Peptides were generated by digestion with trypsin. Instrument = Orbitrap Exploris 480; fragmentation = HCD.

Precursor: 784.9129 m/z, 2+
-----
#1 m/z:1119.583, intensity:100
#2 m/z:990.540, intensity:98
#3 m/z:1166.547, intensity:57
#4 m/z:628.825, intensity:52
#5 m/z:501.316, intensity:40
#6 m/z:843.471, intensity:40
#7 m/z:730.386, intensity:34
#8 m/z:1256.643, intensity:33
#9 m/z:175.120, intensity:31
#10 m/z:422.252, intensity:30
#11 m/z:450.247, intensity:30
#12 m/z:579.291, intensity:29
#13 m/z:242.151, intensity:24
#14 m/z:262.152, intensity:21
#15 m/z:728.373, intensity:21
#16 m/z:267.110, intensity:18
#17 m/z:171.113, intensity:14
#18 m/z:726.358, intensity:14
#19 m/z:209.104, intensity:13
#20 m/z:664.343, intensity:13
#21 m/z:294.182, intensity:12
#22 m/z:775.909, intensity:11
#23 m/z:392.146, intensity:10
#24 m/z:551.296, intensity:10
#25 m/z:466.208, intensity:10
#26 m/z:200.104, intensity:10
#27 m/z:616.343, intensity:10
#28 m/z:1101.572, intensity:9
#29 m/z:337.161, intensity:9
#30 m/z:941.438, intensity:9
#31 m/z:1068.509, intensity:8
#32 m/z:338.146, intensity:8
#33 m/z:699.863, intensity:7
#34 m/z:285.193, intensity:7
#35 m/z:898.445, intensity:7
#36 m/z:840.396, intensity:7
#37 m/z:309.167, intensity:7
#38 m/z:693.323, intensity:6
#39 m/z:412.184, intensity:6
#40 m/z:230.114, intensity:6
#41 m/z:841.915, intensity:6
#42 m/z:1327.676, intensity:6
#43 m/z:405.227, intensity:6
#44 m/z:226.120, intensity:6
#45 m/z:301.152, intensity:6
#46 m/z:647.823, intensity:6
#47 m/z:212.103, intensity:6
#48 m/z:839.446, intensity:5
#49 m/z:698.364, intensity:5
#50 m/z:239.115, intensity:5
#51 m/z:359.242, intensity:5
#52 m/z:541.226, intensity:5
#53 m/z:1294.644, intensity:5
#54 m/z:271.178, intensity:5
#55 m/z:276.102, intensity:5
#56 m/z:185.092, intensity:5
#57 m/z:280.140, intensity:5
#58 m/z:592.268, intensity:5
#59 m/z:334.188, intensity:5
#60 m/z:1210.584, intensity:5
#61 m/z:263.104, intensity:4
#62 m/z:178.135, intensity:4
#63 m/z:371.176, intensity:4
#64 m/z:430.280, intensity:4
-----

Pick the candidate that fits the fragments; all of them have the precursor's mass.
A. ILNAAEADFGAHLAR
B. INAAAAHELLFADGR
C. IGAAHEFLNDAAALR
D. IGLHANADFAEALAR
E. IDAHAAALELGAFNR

Selected: C, IGAAHEFLNDAAALR. Matched b and y ions stand at 5 for A, 2 for B, 23 for C, 7 for D and 4 for E.

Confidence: firm
Identified fragments: 171.113: b(2), 175.120: y(1), 200.104: internal GAA, 209.104: internal AH, 239.115: internal HE-CO, 242.151: b(3), 267.110: internal HE, 271.178: y(2)-NH3, 280.140: internal AAH, 337.161: internal GAAH, 338.146: internal AHE, 359.242: y(3), 422.252: a(5), 430.280: y(4), 450.247: b(5), 501.316: y(5), 551.296: a(6), 579.291: b(6), 616.343: y(6), 628.825: y(11)(2+), 664.343: y(12)(2+), 698.364: a(7), 699.863: y(13)(2+), 726.358: b(7), 728.373: y(14)(2+), 730.386: y(7), 775.909: parent-H2O(2+), 839.446: b(8), 843.471: y(8), 990.540: y(9), 1068.509: b(10), 1101.572: y(10)-H2O, 1119.583: y(10), 1210.584: b(12), 1256.643: y(11), 1327.676: y(12)